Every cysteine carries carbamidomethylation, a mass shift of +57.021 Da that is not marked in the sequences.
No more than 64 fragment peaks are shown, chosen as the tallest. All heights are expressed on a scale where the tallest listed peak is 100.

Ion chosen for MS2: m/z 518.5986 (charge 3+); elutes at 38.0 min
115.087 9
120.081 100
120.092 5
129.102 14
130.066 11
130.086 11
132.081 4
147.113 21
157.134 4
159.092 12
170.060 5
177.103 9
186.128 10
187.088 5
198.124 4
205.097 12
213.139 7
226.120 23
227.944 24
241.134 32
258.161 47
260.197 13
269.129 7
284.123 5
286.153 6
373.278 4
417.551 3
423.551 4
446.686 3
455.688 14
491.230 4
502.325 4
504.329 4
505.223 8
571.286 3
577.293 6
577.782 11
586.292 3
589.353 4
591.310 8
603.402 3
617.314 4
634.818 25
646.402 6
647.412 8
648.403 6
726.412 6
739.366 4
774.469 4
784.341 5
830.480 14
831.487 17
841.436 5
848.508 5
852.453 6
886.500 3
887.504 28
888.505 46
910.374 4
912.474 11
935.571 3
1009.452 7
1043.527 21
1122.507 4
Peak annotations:
129.102 y1-H2O
130.086 y1-NH3
147.113 y1
159.092 imm W
258.161 a2
260.197 y2
286.153 b2
423.551 y11³⁺
577.293 y10-H2O²⁺
577.782 y10-NH3²⁺
586.292 y10²⁺
589.353 y5
634.818 y11²⁺
726.412 y6
841.436 y7
912.474 y8
1043.527 y9
Putative IDs:
* WVPQMADHTEVLK - very strong
Mods: none | Molecular formula: C70H108N18O20S | Mass error: +2.0 ppm | Bond coverage: 9 of 12 | From protein: Hydroxymethylglutaryl-CoA lyase, mitochondrial (Hmgcl, G5BHY0) | Protein's organism: Heterocephalus glaber

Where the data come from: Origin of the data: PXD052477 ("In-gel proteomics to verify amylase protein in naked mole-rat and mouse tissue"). Species in the dataset: Mus musculus and Heterocephalus glaber. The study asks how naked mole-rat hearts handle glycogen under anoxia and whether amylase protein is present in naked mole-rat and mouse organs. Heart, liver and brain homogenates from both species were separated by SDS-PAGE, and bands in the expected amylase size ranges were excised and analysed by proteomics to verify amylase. Experimental condition: extract: in-gel tryptic digest. Protein cleavage by trypsin. The fragmentation method was HCD, and the measurements were made on Orbitrap Exploris 480.